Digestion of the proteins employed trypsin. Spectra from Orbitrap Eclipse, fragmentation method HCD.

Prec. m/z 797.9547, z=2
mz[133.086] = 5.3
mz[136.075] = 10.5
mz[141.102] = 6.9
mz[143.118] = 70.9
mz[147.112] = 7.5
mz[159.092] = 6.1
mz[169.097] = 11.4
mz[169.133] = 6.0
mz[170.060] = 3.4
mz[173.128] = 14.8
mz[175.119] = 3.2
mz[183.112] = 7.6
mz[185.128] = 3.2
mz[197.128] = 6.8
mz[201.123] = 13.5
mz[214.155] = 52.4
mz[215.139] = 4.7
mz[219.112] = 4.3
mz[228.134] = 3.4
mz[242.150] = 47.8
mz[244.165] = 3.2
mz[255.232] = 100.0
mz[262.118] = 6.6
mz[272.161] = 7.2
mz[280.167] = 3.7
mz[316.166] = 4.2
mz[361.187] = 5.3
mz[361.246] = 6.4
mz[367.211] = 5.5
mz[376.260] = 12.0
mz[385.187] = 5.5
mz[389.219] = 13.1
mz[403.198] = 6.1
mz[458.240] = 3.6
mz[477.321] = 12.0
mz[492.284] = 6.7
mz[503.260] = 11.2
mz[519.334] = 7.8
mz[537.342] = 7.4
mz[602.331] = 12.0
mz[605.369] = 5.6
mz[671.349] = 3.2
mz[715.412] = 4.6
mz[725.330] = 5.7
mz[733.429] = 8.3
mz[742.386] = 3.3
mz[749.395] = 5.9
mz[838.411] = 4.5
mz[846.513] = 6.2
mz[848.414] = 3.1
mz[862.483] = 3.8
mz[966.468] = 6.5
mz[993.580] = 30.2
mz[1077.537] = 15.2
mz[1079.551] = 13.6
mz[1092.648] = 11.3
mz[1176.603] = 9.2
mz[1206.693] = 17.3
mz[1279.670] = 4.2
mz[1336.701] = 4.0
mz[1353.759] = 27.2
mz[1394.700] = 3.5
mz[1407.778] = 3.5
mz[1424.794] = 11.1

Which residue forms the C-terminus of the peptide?
Lysine (K).

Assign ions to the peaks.
a1 (143.12) | y1 (147.11) | internal-TI-H2O (197.13) | a2 (214.16) | internal-TI (215.14) | internal-AF (219.11) | b2 (242.15) | internal-FN (262.12) | internal-FNV (361.19) | y3 (361.25) | b3 (389.22) | y4 (492.28) | b4 (503.26) | b5 (602.33) | y5 (605.37) | y6-H2O (715.41) | y6 (733.43) | b6 (749.40) | y7 (846.51) | b7 (862.48) | y8 (993.58) | y9 (1092.65) | y10 (1206.69) | y11 (1353.76) | y12-NH3 (1407.78) | y12 (1424.79)

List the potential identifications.
[+57.0215]-IAFNVFLQLMTIK
How sure: 90%

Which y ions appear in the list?
y1, y3, y4, y5, y6, y7, y8, y9, y10, y11 and y12.

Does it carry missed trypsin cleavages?
The peptide contains none.

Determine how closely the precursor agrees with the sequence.
Calculated m/z: 797.9549; error: -0.3 ppm.